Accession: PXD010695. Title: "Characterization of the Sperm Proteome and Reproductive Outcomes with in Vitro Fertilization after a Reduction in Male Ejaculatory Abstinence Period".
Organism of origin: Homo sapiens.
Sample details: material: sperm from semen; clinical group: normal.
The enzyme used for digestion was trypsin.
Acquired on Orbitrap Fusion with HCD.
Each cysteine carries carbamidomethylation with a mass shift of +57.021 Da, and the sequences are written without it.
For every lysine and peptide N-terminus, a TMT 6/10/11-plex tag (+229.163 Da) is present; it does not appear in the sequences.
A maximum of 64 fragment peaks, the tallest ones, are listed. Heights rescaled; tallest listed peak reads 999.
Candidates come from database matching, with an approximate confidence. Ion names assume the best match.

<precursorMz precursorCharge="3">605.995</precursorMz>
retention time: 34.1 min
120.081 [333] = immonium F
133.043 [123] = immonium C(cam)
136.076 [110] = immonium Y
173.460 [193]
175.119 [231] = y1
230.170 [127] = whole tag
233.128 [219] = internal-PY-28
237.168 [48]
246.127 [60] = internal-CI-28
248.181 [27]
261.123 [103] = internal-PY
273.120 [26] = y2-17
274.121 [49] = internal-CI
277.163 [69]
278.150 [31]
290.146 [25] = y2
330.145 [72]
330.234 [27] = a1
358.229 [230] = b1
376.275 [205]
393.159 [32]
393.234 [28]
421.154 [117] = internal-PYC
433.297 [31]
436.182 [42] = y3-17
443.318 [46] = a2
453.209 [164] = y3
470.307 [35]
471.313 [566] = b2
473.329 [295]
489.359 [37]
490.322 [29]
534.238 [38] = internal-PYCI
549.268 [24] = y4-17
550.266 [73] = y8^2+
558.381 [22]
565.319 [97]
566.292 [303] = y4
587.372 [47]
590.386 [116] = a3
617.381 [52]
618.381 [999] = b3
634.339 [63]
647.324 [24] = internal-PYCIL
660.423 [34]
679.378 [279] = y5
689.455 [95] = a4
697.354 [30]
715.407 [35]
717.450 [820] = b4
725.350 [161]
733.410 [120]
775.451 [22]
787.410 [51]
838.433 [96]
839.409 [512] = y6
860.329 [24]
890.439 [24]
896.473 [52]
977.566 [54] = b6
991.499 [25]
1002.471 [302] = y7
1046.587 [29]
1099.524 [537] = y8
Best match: QLFVPYCILYDR (prob. 0.99)
PTMs: only the fixed ones; Formula: C83[13C]4H131N18[15N]O21S; Intensity explained: 76%; Backbone bonds with an ion: 11 of 11; From protein: FAD synthase (FLAD1, Q8NFF5); Protein positions: 531-542; Neutral mass: 1814.963 Da; Residues whose order the peaks leave open: none
Probably mixed in: FLQDYFDGNLK [z=3] - 376.275 = y1, 489.359 = y2, 490.322 = b2, 660.423 = y4, 733.410 = b4, 775.451 = y5, 896.473 = b5